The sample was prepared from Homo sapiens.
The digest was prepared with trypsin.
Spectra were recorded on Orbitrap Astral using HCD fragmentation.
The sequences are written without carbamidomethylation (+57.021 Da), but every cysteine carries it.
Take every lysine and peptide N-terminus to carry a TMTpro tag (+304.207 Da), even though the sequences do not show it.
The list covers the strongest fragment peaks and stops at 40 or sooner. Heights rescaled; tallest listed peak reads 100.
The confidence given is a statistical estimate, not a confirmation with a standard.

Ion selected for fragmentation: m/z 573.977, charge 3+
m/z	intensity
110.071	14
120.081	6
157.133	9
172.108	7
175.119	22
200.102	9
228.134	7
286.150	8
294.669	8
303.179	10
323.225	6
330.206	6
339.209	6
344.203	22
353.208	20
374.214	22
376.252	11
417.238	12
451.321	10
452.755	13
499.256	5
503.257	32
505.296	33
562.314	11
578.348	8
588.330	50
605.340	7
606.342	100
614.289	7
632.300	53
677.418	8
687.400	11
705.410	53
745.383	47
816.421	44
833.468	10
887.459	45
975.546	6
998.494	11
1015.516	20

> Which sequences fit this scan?
AETVQAALEEAQR
Estimated confidence: very strong

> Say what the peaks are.
175.119: y1 +R
303.179: y2 +Q
374.214: y3 +A
503.257: y4 +E
632.300: y5 +E
745.383: y6 +L
816.421: y7 +A
887.459: y8 +A
1015.516: y9 +Q
376.252: b1 +A
505.296: b2 +E
606.342: b3 +T
705.410: b4 +V
833.468: b5 +Q
975.546: b7 +AA
286.150: y2-NH3
614.289: y5-H2O
998.494: y9-NH3
499.256: y9-H2O++
588.330: b3-H2O
687.400: b4-H2O
578.348: a3
677.418: a4
172.108: int. QA-CO
200.102: int. QA
228.134: int. VQ

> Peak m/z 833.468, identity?
That peak, m/z 833.468, is b5: the first 5 residues (AETVQ), charge 1+.

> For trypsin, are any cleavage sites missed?
No.

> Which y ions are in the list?
y1, y2, y3, y4, y5, y6, y7, y8 and y9.